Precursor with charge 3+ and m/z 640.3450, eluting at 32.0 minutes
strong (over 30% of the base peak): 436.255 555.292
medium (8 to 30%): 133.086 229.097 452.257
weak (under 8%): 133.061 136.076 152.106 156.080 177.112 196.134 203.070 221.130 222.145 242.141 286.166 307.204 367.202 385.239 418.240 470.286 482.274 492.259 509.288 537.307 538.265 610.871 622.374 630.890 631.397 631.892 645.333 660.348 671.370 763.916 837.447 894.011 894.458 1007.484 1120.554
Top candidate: TPKGSSLKIEERAEFLN - 0.90
Mass error: -1.5 ppm
Share of listed intensity explained: 8%
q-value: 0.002
From protein: Caldesmon (CALD1, Q05682)
Organism: Homo sapiens
Residues whose order the peaks leave open: T1-L7, E10-E14
Peak identities:
  133.061 y1
  1007.484 y8
  1120.554 y9
  671.370 b7
  763.916 b14 2+
  837.447 b15 2+
  367.202 b4-NH3

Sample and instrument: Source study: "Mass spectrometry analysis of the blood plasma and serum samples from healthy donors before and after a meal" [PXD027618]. Source organism: Homo sapiens. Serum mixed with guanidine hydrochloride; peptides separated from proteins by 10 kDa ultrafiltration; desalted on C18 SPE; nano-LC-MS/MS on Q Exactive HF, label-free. Sample conditions: material: blood serum; clinical group: healthy; extract: endogenous peptides (below 10 kDa ultrafiltrate, C18 desalted). The peptides were measured without protease digestion. The spectra were recorded on Q Exactive HF.